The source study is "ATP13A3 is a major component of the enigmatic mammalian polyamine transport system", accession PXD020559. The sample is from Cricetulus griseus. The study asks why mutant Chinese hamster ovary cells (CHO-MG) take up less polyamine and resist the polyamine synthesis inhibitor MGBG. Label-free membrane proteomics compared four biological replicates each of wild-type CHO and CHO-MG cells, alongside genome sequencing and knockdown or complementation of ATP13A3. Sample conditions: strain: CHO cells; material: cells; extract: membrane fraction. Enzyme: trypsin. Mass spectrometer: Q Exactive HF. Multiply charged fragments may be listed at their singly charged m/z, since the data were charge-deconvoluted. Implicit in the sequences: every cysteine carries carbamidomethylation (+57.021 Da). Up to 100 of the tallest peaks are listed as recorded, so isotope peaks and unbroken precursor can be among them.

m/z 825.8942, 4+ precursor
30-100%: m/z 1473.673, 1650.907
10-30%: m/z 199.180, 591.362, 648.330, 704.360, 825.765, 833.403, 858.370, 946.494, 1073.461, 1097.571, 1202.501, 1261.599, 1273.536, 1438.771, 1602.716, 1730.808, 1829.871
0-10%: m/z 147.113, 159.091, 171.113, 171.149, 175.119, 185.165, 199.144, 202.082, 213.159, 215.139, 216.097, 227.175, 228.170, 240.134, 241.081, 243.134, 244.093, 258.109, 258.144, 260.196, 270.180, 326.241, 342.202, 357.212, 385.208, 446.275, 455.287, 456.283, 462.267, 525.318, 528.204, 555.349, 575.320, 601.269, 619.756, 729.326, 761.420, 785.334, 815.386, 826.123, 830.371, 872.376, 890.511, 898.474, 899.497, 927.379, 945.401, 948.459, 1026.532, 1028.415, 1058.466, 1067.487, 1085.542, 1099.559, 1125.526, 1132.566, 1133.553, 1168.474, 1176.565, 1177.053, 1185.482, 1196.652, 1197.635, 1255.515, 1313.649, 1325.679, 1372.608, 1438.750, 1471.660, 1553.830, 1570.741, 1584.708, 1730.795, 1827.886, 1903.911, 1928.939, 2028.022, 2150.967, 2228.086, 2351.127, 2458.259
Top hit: SNENRQESQEAVVVKEPDEGELEEEWLK (secure)
Formula: C139H218N38O55; Matched intensity: 49%; Neutral mass: 3299.548 Da; Order taken from the database: S1-N2, E3-R5, P17-D18, E19-E21
Identified fragments: y1 147.113, Imm-W 159.091, internal AV 171.113, internal VV-CO 171.149, internal VV 199.144, b2 202.082, internal EL-CO 215.139, internal SQ 216.097, internal VK 228.170, internal KE-H2O 240.134, internal EL 243.134, internal NE 244.093, internal QE 258.109, internal KE 258.144, y2 260.196, internal AVV 270.180, internal VKE 357.212, y3 446.275, internal VVKE 456.283, y4 575.320, b5 601.269, y5 704.360, b6 729.326, y6-H2O 815.386, a7 830.371, y6 833.403, b7 858.370, b8 945.401, y7 946.494, b9 1073.461, b10-NH3 1185.482, b10 1202.501, y10 1261.599, b11 1273.536, b12 1372.608, y12 1473.673, b14 1570.741, y13-H2O 1584.708, y13 1602.716, y14 1730.808, b16 1827.886, y15 1829.871, y16 1928.939, y17 2028.022, y19 2228.086